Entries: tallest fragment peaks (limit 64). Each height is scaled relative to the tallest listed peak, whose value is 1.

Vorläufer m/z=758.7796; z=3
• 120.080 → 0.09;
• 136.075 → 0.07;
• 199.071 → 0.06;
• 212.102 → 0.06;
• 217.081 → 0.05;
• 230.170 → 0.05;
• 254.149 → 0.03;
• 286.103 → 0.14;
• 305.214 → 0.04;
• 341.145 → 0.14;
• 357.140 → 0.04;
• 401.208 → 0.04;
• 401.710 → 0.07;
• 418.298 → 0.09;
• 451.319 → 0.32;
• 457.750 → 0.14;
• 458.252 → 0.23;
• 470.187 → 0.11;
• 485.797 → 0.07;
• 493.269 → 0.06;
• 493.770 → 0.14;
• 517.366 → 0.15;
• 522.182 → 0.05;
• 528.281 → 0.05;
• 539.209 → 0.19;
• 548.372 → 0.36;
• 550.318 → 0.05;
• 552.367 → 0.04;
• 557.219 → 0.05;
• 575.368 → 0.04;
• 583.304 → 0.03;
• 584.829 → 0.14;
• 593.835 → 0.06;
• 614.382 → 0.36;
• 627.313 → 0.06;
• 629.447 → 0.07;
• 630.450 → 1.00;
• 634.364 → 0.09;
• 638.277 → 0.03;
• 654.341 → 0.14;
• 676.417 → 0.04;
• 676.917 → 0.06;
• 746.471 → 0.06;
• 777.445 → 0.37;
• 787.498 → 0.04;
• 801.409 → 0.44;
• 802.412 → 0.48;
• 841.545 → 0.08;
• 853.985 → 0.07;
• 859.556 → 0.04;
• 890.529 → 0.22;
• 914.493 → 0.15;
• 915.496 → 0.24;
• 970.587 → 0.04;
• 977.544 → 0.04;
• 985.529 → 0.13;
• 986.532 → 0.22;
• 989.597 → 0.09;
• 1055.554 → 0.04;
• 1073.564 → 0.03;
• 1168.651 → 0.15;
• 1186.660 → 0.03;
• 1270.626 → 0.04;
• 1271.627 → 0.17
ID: (tmtpro)-IVIPNEESVVIYYK(tmtpro)
Probability correct: 99%
PTMs: a TMTpro tag on the N-terminus and a TMTpro tag on K14
Elemental formula: C95[13C]14H174N18[15N]4O29
Calculated mass: 2273.3168 Da
Mass error: +0.1 ppm
Intensity explained: 40%
Bonds covered: 11 of 13
Taxon: Homo sapiens
Neutral mass: 2273.317 Da
Peak annotations: y1 451.319, y2 614.382, y3 777.445, y4 890.529, y5 989.597, b1 418.298, b2 517.366, b3 630.450, b5 841.545, b6 970.587, b8 1186.660, b8-H2O 1168.651, internal PNE 341.145, internal PNEE 470.187, internal PNEES 557.219, Y immonium 136.075, whole tag 305.214

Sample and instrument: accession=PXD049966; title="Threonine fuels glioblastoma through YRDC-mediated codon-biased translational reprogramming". The sample analysed here came from Homo sapiens. Conditions of this sample: strain: GSC456; material: glioblastoma stem cells; health: glioblastoma; fraction: 04. The protein sample was treated with trypsin for digestion. Fragmentation was carried out by HCD, with Orbitrap Fusion Lumos as the instrument.